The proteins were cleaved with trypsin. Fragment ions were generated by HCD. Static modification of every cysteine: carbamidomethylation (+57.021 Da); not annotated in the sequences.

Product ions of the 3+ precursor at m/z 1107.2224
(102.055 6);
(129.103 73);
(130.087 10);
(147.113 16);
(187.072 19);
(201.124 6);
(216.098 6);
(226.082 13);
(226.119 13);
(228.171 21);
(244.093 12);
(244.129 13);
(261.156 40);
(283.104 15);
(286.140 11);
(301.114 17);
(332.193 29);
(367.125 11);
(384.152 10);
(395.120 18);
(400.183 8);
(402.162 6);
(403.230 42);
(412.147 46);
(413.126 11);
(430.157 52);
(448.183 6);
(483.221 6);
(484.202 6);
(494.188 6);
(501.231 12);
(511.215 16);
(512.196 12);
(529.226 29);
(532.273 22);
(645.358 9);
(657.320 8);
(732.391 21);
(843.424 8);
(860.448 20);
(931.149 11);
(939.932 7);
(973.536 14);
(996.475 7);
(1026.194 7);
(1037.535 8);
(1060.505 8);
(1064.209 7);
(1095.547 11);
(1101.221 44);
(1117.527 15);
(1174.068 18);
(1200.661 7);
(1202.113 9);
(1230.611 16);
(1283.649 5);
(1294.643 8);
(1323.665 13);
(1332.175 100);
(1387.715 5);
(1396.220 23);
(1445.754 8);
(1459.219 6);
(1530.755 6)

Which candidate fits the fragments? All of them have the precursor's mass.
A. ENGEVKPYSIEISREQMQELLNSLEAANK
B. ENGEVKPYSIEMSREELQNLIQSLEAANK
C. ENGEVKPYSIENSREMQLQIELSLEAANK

B fits best. For the b and y ions, the match counts are 20 for A, 29 for B and 21 for C.

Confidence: near certain, 99%
Fragment annotation: 1332.175 -> y_23++ | 129.103 -> y_1-H2O | 430.157 -> b_4 | 412.147 -> b_4-H2O | 1101.221 -> p-H2O+++ | 403.230 -> y_4 | 261.156 -> y_2 | 529.226 -> b_5 | 332.193 -> y_3 | 1396.220 -> y_24++ | 532.273 -> y_5 | 228.171 -> int VK | 732.391 -> y_7 | 860.448 -> y_8 | 187.072 -> int GE | 1174.068 -> b_20++ | 301.114 -> b_3 | 1230.611 -> b_21++ | 147.113 -> y_1 | 511.215 -> b_5-H2O | 1117.527 -> b_19++ | 283.104 -> b_3-H2O | 973.536 -> y_9 | 226.082 -> b_2-H2O | 1323.665 -> y_23-NH3++ | 244.129 -> y_2-NH3 | 501.231 -> a_5 | 244.093 -> b_2 | 512.196 -> b_5-NH3 | 286.140 -> int GEV | 130.087 -> y_1-NH3 | 645.358 -> y_6 | 1202.113 -> y_21++ | 657.320 -> b_6 | 1294.643 -> b_22++ | 1445.754 -> y_25++ | 1060.505 -> b_18++ | 400.183 -> int NGEV | 843.424 -> y_8-NH3 | 1037.535 -> y_18++ | 1064.209 -> y_28+++ | 1026.194 -> y_27+++ | 939.932 -> b_16++ | 1200.661 -> y_11 | 996.475 -> b_17++ | 102.055 -> a_1 | 201.124 -> int SI | 1459.219 -> b_25++ | 402.162 -> a_4 | 216.098 -> a_2 | 1283.649 -> y_22++ | 1387.715 -> y_24-NH3++